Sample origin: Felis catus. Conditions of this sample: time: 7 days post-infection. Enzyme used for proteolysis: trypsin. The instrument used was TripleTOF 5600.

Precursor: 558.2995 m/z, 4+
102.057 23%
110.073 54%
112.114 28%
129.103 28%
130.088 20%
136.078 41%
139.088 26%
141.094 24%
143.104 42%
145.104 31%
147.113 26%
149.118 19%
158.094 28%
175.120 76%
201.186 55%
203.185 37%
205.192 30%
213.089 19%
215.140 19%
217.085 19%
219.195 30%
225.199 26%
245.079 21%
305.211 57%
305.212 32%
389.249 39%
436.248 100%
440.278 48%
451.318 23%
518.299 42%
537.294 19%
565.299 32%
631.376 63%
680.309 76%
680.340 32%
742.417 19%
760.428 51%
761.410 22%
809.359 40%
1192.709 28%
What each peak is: 175.120 (y1); 389.249 (y3); 518.299 (y4); 631.376 (y5); 760.428 (y6); 1192.709 (y7); 436.248 (b1); 565.299 (b2); 809.359 (b4); 158.094 (y1-NH3); 742.417 (y6-H2O); 537.294 (a2); 305.212 (intact tag)
Match: [+304.2054]-MEDETQK[+304.2054]ELETLR (confident)
Elemental formula: C80[13C]14H160N24[15N]2O33S | Mass error: -3.7 ppm | Intensity explained: 40% | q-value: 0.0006 | Taxon: Felis catus | Observed mass: 2229.169 Da | Order not fixed by the main ion series: D3-E4, T5-Q6, T11-L12